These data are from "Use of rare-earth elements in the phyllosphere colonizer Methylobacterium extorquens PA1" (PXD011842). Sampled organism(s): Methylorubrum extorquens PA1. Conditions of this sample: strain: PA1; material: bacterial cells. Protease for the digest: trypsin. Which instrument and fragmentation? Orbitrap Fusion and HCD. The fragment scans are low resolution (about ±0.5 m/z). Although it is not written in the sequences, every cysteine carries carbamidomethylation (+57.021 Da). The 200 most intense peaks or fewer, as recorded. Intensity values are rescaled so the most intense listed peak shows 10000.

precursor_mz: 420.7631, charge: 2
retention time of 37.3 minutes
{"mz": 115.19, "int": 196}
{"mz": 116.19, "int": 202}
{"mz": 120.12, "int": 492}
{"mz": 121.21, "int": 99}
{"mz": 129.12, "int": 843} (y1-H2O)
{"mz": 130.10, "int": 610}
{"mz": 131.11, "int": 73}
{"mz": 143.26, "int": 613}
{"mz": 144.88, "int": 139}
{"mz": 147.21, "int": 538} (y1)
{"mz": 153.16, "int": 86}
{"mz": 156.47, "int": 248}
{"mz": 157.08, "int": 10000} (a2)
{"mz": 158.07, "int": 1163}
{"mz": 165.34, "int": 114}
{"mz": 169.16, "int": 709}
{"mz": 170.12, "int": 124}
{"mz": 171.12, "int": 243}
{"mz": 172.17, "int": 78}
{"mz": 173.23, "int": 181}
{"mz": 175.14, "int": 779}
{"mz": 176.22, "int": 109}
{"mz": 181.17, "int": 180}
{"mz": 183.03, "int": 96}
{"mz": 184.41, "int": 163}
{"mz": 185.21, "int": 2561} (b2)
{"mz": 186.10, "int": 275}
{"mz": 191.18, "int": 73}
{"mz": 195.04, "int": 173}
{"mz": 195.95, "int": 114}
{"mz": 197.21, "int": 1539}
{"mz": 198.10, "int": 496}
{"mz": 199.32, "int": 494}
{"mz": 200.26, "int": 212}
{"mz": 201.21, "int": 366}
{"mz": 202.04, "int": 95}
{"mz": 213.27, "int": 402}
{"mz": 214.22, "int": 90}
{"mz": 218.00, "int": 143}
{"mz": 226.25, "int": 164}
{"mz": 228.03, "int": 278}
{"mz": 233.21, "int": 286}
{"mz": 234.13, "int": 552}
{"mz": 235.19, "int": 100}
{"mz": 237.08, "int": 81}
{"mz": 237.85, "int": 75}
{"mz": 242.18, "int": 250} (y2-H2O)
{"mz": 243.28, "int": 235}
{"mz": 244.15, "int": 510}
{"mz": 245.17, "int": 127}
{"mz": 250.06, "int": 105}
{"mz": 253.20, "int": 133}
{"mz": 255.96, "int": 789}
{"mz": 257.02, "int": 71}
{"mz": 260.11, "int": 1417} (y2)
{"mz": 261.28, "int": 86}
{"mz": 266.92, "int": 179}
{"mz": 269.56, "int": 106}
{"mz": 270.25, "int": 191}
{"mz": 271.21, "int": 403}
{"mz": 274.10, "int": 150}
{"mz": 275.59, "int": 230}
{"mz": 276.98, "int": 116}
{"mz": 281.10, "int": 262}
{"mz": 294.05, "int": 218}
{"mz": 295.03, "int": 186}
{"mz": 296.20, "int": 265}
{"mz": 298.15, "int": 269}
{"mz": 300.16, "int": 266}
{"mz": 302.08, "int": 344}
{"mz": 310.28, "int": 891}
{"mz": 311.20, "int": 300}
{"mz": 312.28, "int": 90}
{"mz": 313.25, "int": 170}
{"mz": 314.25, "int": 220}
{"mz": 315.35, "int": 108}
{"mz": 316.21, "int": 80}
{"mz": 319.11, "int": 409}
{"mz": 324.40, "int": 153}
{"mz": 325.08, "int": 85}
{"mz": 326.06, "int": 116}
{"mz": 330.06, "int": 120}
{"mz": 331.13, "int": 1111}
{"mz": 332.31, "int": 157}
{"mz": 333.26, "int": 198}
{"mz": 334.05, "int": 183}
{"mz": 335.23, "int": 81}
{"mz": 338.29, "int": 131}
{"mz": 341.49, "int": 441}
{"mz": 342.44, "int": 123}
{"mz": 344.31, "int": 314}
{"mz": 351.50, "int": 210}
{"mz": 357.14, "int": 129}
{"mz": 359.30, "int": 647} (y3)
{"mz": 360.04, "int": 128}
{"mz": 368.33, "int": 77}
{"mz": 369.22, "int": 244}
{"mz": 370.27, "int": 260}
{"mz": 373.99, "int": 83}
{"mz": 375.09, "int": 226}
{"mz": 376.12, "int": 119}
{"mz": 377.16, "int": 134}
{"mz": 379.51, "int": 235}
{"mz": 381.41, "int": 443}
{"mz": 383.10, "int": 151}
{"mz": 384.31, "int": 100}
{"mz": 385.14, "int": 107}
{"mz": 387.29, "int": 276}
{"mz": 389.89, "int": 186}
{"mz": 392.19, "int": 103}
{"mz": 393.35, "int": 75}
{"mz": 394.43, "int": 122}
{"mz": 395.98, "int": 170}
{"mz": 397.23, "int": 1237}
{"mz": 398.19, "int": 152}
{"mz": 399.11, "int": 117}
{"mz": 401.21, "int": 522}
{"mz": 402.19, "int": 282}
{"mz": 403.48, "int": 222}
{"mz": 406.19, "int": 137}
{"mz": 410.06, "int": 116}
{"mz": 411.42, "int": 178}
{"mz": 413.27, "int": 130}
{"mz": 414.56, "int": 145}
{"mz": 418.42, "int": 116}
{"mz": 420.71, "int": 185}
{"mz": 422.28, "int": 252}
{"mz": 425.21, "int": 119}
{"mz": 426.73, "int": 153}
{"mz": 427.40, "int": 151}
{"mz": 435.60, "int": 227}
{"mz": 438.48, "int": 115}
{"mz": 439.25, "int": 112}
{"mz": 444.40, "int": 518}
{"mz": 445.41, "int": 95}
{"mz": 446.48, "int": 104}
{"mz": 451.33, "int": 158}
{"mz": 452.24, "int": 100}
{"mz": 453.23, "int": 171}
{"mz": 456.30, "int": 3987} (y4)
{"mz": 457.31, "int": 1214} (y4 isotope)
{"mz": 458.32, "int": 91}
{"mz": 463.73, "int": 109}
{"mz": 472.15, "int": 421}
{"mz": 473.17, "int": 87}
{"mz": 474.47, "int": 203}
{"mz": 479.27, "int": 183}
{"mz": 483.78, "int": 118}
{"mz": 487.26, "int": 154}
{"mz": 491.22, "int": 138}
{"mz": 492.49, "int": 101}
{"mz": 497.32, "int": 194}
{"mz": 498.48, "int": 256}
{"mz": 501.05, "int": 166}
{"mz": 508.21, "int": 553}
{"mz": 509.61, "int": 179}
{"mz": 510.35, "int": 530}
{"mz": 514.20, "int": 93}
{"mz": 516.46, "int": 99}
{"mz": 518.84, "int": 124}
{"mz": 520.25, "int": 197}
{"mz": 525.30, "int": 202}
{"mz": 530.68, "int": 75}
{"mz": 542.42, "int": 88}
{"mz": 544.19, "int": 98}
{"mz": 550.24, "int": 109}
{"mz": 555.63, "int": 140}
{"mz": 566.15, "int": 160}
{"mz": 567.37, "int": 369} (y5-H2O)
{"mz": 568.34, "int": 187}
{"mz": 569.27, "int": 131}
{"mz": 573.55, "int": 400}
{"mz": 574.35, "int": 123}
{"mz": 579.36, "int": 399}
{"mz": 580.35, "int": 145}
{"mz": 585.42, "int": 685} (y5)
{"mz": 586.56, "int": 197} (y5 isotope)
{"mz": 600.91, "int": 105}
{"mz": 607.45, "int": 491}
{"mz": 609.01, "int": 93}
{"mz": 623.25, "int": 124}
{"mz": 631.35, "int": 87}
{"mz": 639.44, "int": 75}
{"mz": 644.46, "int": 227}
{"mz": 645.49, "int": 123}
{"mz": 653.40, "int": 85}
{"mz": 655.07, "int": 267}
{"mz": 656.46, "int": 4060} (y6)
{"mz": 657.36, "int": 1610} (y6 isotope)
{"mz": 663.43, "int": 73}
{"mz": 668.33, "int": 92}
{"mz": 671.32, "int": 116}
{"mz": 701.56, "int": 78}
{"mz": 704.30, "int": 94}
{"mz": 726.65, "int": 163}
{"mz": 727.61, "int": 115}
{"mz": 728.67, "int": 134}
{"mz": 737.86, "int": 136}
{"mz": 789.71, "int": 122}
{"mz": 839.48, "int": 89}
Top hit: ALAEPVLK (99%)
Calculated mass: 839.5117 Da
Precursor mass error: -0.0 ppm
Share of listed intensity explained: 40%
Cleavages seen: 6 of 7
Measured neutral mass: 839.512 Da